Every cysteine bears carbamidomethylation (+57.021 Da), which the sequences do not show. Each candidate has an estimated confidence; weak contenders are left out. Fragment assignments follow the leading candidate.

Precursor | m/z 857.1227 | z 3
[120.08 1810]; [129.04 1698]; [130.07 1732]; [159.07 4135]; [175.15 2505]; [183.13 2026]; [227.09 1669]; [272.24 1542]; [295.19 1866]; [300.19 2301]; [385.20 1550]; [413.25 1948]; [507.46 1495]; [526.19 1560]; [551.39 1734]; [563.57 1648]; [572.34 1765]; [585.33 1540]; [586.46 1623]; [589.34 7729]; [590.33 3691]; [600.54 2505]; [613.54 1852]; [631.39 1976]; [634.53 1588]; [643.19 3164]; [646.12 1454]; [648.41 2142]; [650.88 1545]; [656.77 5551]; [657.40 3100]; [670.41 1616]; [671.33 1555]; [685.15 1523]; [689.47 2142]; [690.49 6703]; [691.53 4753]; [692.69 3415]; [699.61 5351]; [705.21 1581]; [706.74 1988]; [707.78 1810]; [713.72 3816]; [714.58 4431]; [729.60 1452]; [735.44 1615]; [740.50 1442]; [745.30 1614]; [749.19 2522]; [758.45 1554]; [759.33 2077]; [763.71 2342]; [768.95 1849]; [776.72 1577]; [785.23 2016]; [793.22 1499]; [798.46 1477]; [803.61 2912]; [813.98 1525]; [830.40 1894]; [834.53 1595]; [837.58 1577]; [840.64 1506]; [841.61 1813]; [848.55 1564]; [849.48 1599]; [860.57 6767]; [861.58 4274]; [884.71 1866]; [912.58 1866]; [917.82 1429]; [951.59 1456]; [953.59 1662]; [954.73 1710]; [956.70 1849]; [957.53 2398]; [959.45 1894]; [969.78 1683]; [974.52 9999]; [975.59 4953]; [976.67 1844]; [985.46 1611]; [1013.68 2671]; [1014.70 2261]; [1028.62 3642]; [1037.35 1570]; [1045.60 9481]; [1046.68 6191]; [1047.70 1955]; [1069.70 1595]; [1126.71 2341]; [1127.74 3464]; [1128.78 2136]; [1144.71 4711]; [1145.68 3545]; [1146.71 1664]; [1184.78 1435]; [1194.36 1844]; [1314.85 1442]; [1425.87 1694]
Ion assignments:
* 175.15 = y(1)
* 589.34 = y(5)
* 690.49 = y(6)
* 803.61 = y(7)
* 860.57 = y(8)
* 974.52 = y(9)
* 1045.60 = y(10)
* 1144.71 = y(11)
* 758.45 = y(20) 3+
* 413.25 = b(4)
* 526.19 = b(5)
* 1013.68 = b(9)
* 507.46 = b(9) 2+
* 1126.71 = b(10)
* 656.77 = b(11) 2+
* 1425.87 = b(12)
* 713.72 = b(12) 2+
* 798.46 = b(14) 2+
* 957.53 = y(9)-NH3
* 159.07 = Imm-W
* 590.33 = y(5) isotope
* 861.58 = y(8) isotope
* 975.59 = y(9) isotope
* 1046.68 = y(10) isotope
* 1145.68 = y(11) isotope
Shortlist:
#1 IPSDITKEELWLVANGLTPTSER, firm, 99%
Modified residues: none
Molecular formula: C114H185N29O38
Mass error: +1.1 ppm
Explained intensity: 41%
Species: Toxoplasma gondii
Neutral mass: 2568.346 Da
Order not fixed by the main ion series: I1-S3, T6-E9, P19-E22

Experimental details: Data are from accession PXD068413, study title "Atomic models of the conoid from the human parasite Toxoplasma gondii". Species of origin: Toxoplasma gondii. Protease used: trypsin. MS/MS acquired on Orbitrap Eclipse. Fragments were measured at unit resolution, so match them within 0.5 m/z.